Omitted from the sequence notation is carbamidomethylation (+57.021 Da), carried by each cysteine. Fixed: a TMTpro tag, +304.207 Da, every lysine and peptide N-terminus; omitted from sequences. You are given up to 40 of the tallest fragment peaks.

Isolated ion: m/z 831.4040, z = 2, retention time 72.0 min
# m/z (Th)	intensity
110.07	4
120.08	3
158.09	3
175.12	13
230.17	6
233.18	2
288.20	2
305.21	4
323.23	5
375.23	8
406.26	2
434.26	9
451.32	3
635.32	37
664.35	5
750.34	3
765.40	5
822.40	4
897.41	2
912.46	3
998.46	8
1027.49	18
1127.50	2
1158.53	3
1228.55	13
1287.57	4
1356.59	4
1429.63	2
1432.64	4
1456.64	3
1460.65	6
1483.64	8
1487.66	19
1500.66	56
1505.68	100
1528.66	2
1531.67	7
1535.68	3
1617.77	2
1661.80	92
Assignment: ETETFDMESLR - very high
Calculated mass: 1660.7939 Da
Precursor error: -0.3 ppm
Share of listed intensity explained: 51%
Cleavages seen: 10 of 10
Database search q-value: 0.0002
Source protein: Serine/threonine-protein kinase TAO3 (Taok3, Q53UA7)
Protein positions: 871-881
Measured neutral mass: 1660.793 Da
Fragment annotation: 1661.80 = prec | 635.32 = y5 | 1027.49 = b6 | 175.12 = y1 | 1228.55 = y10 | 434.26 = b1 | 998.46 = y8 | 375.23 = y3 | 765.40 = b4 | 664.35 = b3 | 305.21 = whole tag | 1287.57 = b8 | 1356.59 = b9-H2O | 822.40 = prec-H2O^2 | 120.08 = imm(F) | 1158.53 = b7 | 912.46 = b5 | 158.09 = y1-NH3 | 750.34 = y6 | 1127.50 = y9 | 897.41 = y7 | 406.26 = a1 | 288.20 = y2

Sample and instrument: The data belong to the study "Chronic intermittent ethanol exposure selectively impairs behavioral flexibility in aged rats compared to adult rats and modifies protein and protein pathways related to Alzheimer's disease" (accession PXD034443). Source species: Rattus norvegicus. The sample: material: hippocampus; time: young adult (8 weeks old at start); tmt mix: ethanol gavage and water gavage rats; fraction: 9. The digestion used trypsin. Mass spectrometer used: Q Exactive HF.